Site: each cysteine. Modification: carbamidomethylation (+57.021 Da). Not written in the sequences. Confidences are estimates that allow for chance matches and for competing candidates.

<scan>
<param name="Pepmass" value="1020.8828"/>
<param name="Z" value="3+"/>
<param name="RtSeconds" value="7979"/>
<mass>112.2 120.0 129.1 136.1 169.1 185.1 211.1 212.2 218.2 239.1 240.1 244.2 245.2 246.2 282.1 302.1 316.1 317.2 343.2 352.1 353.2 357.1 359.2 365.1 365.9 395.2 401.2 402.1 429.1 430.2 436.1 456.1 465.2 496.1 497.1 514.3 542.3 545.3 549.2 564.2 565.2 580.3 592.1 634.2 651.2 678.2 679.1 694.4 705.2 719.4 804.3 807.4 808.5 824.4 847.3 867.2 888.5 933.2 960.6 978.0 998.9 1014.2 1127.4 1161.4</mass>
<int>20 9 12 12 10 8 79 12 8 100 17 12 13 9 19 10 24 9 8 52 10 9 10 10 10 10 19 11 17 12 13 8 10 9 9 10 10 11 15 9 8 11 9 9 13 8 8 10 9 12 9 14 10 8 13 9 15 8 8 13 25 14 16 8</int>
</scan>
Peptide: [+26.0157]-VLLLDNLSDYIKPGM[+15.9949]SVEAIQGIIASMK (probable)
Modifications: an acetaldehyde adduct on the N-terminus and oxidation on M15
Theoretical neutral mass: 3059.6287 Da
Explained intensity: 43%
Order not fixed by the main ion series: V1-L2, S8-I11, P13-I20, G22-I23, S26-K28
Annotation: b2 at 239.1 | a2 at 211.1 | b3 at 352.1 | y21(2+) at 1127.4 | y17(2+) at 888.5 | y5 at 549.2 | b7 at 807.4 | y8 at 847.3 | y4 at 436.1 | y7 at 719.4 | immonium Y at 136.1 | b5 at 580.3 | b3 isotope at 353.2 | y3 at 365.1 | b4 at 465.2 | b6 at 694.4 | y16(2+) at 824.4

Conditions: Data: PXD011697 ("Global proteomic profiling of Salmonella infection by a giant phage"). organism=Salmonella phage SPN3US. Sample conditions: material: cells; medium: M9CA medium with glucose. Protease for the digest: trypsin. Measurements were performed with Orbitrap Fusion Lumos as the instrument. Low-resolution MS/MS; allow 0.5 m/z on fragment masses.